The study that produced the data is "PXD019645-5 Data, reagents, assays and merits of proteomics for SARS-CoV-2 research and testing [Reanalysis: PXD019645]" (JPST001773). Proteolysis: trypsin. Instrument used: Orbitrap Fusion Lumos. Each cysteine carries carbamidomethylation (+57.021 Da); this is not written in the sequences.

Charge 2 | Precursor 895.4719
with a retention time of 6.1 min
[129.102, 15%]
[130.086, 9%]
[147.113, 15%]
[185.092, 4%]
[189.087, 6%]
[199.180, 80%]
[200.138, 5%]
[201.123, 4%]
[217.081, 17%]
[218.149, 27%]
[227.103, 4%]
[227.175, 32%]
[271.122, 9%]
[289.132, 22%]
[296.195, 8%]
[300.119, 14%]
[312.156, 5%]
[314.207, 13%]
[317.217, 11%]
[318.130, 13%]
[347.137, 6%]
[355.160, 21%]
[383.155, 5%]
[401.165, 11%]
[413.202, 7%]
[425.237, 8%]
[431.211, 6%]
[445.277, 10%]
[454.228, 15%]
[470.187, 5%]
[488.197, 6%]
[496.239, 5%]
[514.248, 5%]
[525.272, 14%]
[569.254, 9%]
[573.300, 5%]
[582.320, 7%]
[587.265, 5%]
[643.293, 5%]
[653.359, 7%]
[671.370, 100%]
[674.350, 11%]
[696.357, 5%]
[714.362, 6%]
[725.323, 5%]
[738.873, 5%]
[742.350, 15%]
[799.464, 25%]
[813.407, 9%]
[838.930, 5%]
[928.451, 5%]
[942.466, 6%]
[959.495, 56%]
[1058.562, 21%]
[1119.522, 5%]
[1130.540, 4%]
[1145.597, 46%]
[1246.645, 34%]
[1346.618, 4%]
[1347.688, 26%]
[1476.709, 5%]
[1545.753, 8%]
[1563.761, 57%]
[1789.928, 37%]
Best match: LISETTSVCKPEQVAK
Match confidence: 0.99
Elemental formula: C76H132N20O27S; Precursor mass error: +0.1 ppm; Matched intensity: 85%; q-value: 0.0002; Measured neutral mass: 1788.929 Da; Order not shown by the fragments: P11-E12
Peak annotations:
- y6, 671.370
- a2, 199.180
- y14, 1563.761
- y8, 959.495
- y10, 1145.597
- precursor, 1789.928
- y11, 1246.645
- b2, 227.175
- y2, 218.149
- y12, 1347.688
- y7, 799.464
- CK internal, 289.132
- PEQ internal, 355.160
- y9, 1058.562
- SE internal, 217.081
- y1, 147.113
- y1-H2O, 129.102
- PEQV internal, 454.228
- SET-H2O internal, 300.119
- SET internal, 318.130
- b3, 314.207
- y12^2, 674.350
- y3, 317.217
- y4, 445.277
- y1-NH3, 130.086
- b15-H2O^2, 813.407
- b4-H2O, 425.237
- y14-H2O, 1545.753
- b3-H2O, 296.195
- y6-H2O, 653.359
- b7-H2O, 714.362
- SVC internal, 347.137
- TS internal, 189.087
- ISET internal, 431.211
- y8-NH3, 942.466
- y2-H2O, 200.138
- y13^2, 738.873
- y15^2, 838.930
- y10^2, 573.300
- PE internal, 227.103
- y2-NH3, 201.123